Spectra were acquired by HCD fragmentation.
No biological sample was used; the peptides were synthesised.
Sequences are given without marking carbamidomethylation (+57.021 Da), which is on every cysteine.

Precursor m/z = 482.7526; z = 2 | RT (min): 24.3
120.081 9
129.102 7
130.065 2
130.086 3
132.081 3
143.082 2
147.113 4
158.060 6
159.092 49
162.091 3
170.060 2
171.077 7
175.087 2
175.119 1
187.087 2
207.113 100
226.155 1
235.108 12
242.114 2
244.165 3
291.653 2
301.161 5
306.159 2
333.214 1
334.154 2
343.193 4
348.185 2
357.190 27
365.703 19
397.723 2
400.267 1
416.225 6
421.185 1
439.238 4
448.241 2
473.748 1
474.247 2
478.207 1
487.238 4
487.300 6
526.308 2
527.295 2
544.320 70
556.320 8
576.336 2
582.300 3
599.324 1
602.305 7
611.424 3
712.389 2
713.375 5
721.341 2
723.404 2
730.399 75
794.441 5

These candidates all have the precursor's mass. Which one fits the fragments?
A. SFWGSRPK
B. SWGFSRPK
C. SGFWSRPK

Candidate A.

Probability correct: 99%
Annotation:
* 120.08 = immonium F
* 129.10 = y1-18
* 130.09 = y1-17
* 147.11 = y1
* 159.09 = immonium W
* 207.11 = a2
* 226.16 = y2-18
* 235.11 = b2
* 244.17 = y2
* 301.16 = internal-GSR
* 306.16 = internal-FW-28
* 334.15 = internal-FW
* 357.19 = y6-17^2
* 365.70 = y6^2
* 400.27 = y3
* 421.19 = b3
* 439.24 = y7^2
* 473.75 = precursor-18^2
* 478.21 = b4
* 487.24 = internal-WGSR
* 487.30 = y4
* 526.31 = y5-18
* 527.30 = y5-17
* 544.32 = y5
* 712.39 = y6-18
* 713.38 = y6-17
* 721.34 = b6
* 730.40 = y6